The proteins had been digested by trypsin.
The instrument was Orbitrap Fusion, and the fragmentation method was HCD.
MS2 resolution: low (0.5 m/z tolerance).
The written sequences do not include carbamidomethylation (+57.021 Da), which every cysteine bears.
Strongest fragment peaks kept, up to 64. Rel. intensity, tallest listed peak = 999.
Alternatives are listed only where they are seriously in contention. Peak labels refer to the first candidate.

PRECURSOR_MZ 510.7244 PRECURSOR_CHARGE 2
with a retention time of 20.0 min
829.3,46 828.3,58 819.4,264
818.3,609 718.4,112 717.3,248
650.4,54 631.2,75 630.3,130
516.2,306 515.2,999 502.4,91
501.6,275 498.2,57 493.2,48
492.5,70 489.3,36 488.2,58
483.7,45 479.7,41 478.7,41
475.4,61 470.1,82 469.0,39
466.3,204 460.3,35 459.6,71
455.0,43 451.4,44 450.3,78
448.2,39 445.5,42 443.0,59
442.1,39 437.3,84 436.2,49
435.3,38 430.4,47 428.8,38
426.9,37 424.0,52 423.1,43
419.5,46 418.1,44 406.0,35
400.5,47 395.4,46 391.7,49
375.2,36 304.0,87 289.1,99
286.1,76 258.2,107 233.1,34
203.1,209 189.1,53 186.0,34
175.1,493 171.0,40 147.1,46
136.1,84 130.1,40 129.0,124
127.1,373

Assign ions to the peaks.
289.1 -> y2+; 515.2 -> y4+; 258.2 -> y4++; 630.3 -> y5+; 717.3 -> y6+; 818.3 -> y7+; 203.1 -> b2+; 304.0 -> b3+; 498.2 -> y4-NH3+; 466.3 -> y8-H2O++; 286.1 -> b3-H2O+; 488.2 -> b5-H2O+; 828.3 -> b8-H2O+; 175.1 -> y1+ or a2+; 501.6 -> precursor-H2O++; 516.2 -> y4+ isotope; 718.4 -> y6+ isotope; 819.4 -> y7+ isotope

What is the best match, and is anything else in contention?
AMTSDPENR
Confidence: 99%

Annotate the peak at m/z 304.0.
That's b3+ at m/z 304.0, in other words the first 3 residues (AMT), charge 1+.